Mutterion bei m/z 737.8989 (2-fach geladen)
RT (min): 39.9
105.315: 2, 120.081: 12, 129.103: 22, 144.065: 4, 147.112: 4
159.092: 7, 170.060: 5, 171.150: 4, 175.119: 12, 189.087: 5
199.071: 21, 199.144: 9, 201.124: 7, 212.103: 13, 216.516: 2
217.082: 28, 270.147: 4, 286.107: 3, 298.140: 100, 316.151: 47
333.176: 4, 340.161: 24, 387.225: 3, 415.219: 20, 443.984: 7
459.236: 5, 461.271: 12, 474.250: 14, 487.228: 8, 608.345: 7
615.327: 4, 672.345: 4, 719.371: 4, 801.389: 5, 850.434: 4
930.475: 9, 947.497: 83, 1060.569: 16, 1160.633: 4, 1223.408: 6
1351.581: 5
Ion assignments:
147.11 y1+
333.18 y3+
461.27 y4+
608.35 y5+
850.43 y7+
947.50 y8+
474.25 y8++
1060.57 y9+
217.08 b2+
316.15 b3+
415.22 b4+
129.10 y1-H2O+
719.37 y6-NH3+
930.48 y8-NH3+
199.07 b2-H2O+
298.14 b3-H2O+
189.09 a2+
387.23 a4+
171.15 VV-CO internal
199.14 VV internal
201.12 TV internal
212.10 PN internal
340.16 PNQ internal
487.23 PNQF internal
615.33 PNQFK internal
672.35 PNQFKG internal
120.08 imm F
Best hit: DTVVLPNQFKGEK [99%]
Modifications: none
Calculated mass: 1473.7827 Da
Precursor error: +0.3 ppm
Matched intensity: 87%
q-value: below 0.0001
Protein: Large ribosomal subunit protein uL1 (rplA, A0A0B7GTZ5)
Residues: 57-69
Precursor neutral mass: 1473.783 Da
Order taken from the database: D1-T2, N7-Q8, G11-E12

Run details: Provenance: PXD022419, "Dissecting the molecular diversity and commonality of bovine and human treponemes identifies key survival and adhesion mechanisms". Sample details: material: cell pellet. Proteins were cut into peptides with trypsin. Run on Q Exactive.